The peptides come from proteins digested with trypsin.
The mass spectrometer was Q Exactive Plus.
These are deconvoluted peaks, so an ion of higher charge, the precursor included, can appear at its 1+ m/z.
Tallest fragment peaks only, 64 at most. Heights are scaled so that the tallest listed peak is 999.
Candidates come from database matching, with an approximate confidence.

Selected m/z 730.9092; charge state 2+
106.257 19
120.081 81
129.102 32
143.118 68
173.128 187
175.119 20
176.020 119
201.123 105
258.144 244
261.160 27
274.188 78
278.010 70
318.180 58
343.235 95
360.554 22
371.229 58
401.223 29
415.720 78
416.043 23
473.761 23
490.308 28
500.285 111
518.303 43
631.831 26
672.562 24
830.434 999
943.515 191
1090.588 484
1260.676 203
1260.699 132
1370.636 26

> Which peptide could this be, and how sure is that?
- TVGIFIPSKDEVR: 0.99

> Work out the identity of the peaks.
y(7) (830.434); y(9) (1090.588); b(3) (258.144); y(8) (943.515); a(2) (173.128); y(11) (1260.699); b(5)-H2O (500.285); b(2) (201.123); a(4) (343.235); immonium F (120.081); y(2) (274.188); y(7)²⁺ (415.720); b(4) (371.229); int. GIF (318.180); b(5) (518.303); int. IF (261.160); y(1) (175.119)

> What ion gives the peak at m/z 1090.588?
What appears at m/z 1090.588 is y(9), namely the last 9 residues (FIPSKDEVR), charge 1+.

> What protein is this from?
Zinc protease (SAMN05444388_1068, A0A1M5PRW3), residues 452 to 464.

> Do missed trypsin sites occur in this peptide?
Cleavage did not occur after K9; the total is 1.